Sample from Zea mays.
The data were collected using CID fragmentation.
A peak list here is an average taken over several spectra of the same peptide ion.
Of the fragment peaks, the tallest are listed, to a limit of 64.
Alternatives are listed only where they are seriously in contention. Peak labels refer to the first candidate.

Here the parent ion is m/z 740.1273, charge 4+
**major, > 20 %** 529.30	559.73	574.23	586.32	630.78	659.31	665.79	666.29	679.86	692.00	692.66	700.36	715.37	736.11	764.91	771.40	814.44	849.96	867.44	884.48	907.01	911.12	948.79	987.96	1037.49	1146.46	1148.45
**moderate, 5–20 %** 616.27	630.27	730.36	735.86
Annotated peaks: 529.30 is y5; 586.32 is y6; 630.27 is b11++; 630.78 is b11++ isotope; 665.79 is b12++; 666.29 is b12++ isotope; 679.86 is y13++; 692.00 is b19+++; 700.36 is y7; 715.37 is y14++; 735.86 is precursor-NH3++++; 736.11 is precursor-NH3++++ isotope; 764.91 is y15++; 771.40 is y8; 814.44 is y16++; 849.96 is y17++; 884.48 is y9; 948.79 is y27+++; 987.96 is b18++; 1037.49 is b19++; 1146.46 is b10
Top hit: IDMGC[+57.0215]HIDGFIAVVAHTHVIANGPVTGR
ID confidence: very likely
Other possibilities: none
PTMs: carbamidomethylation on C5
Intensity explained: 78%
Backbone bonds with an ion: 13 of 27